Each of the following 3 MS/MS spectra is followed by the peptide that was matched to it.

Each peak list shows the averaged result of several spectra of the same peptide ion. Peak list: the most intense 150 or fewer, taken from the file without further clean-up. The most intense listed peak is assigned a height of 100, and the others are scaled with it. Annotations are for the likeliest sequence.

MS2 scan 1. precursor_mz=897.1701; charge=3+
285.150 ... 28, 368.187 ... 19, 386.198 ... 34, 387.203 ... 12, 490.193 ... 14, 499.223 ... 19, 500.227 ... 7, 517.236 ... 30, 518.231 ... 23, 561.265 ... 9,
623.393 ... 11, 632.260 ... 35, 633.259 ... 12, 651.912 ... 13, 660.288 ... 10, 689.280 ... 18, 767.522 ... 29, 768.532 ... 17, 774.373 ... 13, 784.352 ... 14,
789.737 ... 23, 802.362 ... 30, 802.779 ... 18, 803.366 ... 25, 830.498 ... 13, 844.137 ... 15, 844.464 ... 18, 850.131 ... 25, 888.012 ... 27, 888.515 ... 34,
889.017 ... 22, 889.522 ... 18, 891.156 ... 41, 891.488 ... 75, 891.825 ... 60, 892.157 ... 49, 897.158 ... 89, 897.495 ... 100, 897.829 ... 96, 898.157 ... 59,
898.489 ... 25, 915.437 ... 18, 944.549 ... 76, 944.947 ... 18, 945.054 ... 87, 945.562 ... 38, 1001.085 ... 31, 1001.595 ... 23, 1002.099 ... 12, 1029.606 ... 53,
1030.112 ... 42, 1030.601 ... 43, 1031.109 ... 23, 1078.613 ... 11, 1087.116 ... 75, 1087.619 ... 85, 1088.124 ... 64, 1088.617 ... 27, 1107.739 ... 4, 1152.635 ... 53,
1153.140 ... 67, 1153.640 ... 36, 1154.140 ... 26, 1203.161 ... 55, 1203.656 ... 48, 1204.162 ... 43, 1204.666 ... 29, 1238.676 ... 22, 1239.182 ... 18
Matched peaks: 767.522 y(7)+, 1107.739 y(10)+, 830.498 y(16)++, 888.012 y(17)++, 944.549 y(18)++, 1001.085 y(19)++, 1029.606 y(20)++, 1087.116 y(21)++, 1152.635 y(22)++, 1203.161 y(23)++, 1238.676 y(24)++, 285.150 b(4)+, 386.198 b(5)+, 517.236 b(6)+, 632.260 b(7)+, 689.280 b(8)+, 802.362 b(9)+, 915.437 b(10)+, 1078.613 y(21)-NH3++, 368.187 b(5)-H2O+, 499.223 b(6)-H2O+, 784.352 b(9)-H2O+, 774.373 a(9)+, 891.156 precursor-H2O+++, 891.488 precursor-NH3+++, 897.158 precursor+++, 387.203 b(5)+ 13C, 500.227 b(6)-H2O+ 13C, 633.259 b(7)+ 13C, 768.532 y(7)+ 13C, 803.366 b(9)+ 13C, 888.515 y(17)++ 13C, 889.017 y(17)++ 13C2, 889.522 y(17)++ 13C3, 891.825 precursor-NH3+++ 13C, 892.157 precursor-NH3+++ 13C2, 897.495 precursor+++ 13C, 897.829 precursor+++ 13C2, 898.157 precursor+++ 13C3, 945.054 y(18)++ 13C, 945.562 y(18)++ 13C2, 1001.595 y(19)++ 13C, 1002.099 y(19)++ 13C2, 1030.112 y(20)++ 13C, 1030.601 y(20)++ 13C2, 1031.109 y(20)++ 13C3, 1087.619 y(21)++ 13C, 1088.124 y(21)++ 13C2, 1088.617 y(21)++ 13C3, 1153.140 y(22)++ 13C, 1153.640 y(22)++ 13C2, 1154.140 y(22)++ 13C3, 1203.656 y(23)++ 13C, 1204.162 y(23)++ 13C2, 1204.666 y(23)++ 13C3, 1239.182 y(24)++ 13C
Assignment: AAAATMDGIIDTVSAGHQIVPLLALLK
Match probability: 0.90
Competing matches: none close

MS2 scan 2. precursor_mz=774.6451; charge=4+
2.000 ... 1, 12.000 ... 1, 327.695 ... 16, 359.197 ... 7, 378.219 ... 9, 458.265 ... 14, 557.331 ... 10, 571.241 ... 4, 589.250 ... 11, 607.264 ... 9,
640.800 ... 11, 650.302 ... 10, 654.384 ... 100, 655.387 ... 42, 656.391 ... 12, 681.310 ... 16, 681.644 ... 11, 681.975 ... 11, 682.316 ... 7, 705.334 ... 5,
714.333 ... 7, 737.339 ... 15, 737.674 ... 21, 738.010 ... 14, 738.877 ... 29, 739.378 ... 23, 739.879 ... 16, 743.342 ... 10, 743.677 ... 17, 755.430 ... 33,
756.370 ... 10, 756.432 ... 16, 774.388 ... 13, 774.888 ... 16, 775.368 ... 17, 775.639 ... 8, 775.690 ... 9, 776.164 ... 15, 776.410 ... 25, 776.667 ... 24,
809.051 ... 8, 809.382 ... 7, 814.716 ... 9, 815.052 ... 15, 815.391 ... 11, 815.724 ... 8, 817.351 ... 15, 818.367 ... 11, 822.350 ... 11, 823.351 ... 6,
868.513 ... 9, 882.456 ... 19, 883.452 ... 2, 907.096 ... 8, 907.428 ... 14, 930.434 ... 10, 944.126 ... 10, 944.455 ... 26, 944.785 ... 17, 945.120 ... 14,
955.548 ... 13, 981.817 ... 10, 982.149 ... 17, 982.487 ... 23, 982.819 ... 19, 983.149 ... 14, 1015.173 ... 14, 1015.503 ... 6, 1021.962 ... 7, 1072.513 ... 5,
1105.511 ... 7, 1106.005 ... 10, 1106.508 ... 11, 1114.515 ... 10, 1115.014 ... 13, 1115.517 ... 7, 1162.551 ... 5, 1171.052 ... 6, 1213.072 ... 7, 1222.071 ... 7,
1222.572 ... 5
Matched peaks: 359.197 y(3)+, 458.265 y(4)+, 557.331 y(5)+, 654.384 y(6)+, 327.695 y(6)++, 755.430 y(7)+, 378.219 y(7)++, 868.513 y(8)+, 955.548 y(9)+, 817.351 b(7)+, 930.434 b(8)+, 681.310 b(17)+++, 714.333 b(18)+++, 1114.515 b(19)++, 743.342 b(19)+++, 1171.052 b(20)++, 814.716 b(21)+++, 1105.511 b(19)-H2O++, 1213.072 b(21)-NH3++, 655.387 y(6)+ 13C, 656.391 y(6)+ 13C2, 681.644 b(17)+++ 13C, 681.975 b(17)+++ 13C2, 682.316 b(17)+++ 13C3, 743.677 b(19)+++ 13C, 756.432 y(7)+ 13C, 815.052 b(21)+++ 13C, 815.391 b(21)+++ 13C2, 815.724 b(21)+++ 13C3, 818.367 b(7)+ 13C, 1106.005 b(19)-H2O++ 13C, 1106.508 b(19)-H2O++ 13C2, 1115.014 b(19)++ 13C, 1115.517 b(19)++ 13C2
Assignment: ANHFFAELPDKDLHQYDVSITPVVPSR
Match probability: 0.90
Competing matches: none close

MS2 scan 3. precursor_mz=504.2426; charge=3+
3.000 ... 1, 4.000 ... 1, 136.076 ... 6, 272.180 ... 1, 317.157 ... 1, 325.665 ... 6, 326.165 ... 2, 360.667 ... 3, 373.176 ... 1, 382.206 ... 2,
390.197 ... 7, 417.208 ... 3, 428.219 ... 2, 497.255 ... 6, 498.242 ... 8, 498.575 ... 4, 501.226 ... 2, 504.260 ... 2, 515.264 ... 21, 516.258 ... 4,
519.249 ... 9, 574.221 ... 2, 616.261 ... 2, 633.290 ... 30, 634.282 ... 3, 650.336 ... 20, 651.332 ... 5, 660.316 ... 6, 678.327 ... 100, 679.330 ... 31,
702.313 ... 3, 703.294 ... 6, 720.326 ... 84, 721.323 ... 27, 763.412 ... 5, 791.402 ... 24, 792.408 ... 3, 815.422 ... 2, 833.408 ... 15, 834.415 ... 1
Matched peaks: 390.197 y(3)+, 519.249 y(4)+, 633.290 y(5)+, 317.157 y(5)++, 720.326 y(6)+, 360.667 y(6)++, 833.408 y(7)+, 417.208 y(7)++, 515.264 b(5)+, 678.327 b(6)+, 791.402 b(7)+, 373.176 y(3)-NH3+, 501.226 y(4)-H2O+, 616.261 y(5)-NH3+, 702.313 y(6)-H2O+, 703.294 y(6)-NH3+, 497.255 b(5)-H2O+, 660.316 b(6)-H2O+, 650.336 a(6)+, 763.412 a(7)+, 498.242 precursor-H2O+++, 136.076 immonium Y, 498.575 precursor-H2O+++ 13C, 651.332 a(6)+ 13C, 679.330 b(6)+ 13C, 721.323 y(6)+ 13C, 792.408 b(7)+ 13C, 834.415 y(7)+ 13C
Assignment: AREASYLSNENEK
Match probability: 0.99
Competing matches: none close

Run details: The sample originates from Zea mays. Peptides were fragmented with CID.